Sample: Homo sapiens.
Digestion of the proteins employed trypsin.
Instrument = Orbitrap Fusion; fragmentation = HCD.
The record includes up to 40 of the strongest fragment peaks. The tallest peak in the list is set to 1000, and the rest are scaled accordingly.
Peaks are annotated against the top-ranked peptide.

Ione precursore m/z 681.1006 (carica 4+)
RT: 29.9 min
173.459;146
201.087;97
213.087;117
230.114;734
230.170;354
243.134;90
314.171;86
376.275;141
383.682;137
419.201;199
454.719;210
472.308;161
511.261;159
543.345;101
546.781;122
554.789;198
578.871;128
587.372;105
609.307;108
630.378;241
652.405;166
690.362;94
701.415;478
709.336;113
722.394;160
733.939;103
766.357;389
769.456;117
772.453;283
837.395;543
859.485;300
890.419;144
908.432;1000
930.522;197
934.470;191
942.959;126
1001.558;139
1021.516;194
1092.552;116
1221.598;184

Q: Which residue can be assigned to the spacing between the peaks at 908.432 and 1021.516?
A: The gap comes to 113.084. The residue that fits is leucine or isoleucine (L/I), residue mass 113.084.

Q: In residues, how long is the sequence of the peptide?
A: 22 amino acid residues.

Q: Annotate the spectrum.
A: 908.432 -> b7+ | 230.114 -> y2+ | 837.395 -> b6+ | 701.415 -> y4+ | 766.357 -> b5+ | 230.170 -> intact tag | 859.485 -> y6+ | 772.453 -> y5+ | 630.378 -> internal SANK(+229.16) | 930.522 -> y7+ | 1021.516 -> b8+ | 1221.598 -> b10+ | 472.308 -> internal NK(+229.16) | 890.419 -> b7-H2O+ | 1001.558 -> y8+ | 213.087 -> y2-NH3+ | 1092.552 -> b9+ | 709.336 -> b4+ | 587.372 -> y3+ | 543.345 -> internal ANK(+229.16) | 201.087 -> internal AE | 243.134 -> internal EL | 314.171 -> internal LAE

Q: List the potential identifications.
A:
1) (+229.16)-YSNDGAALAELEEQAASANK(+229.16)PN (prob. 99%)

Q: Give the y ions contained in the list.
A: y2, y3, y4, y5, y6, y7 and y8.

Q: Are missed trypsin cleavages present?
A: No site was missed.

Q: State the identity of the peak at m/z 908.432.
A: It is b7+ at m/z 908.432: the first 7 residues (YSNDGAA), charge 1+.

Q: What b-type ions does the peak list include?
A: b4, b5, b6, b7, b8, b9 and b10.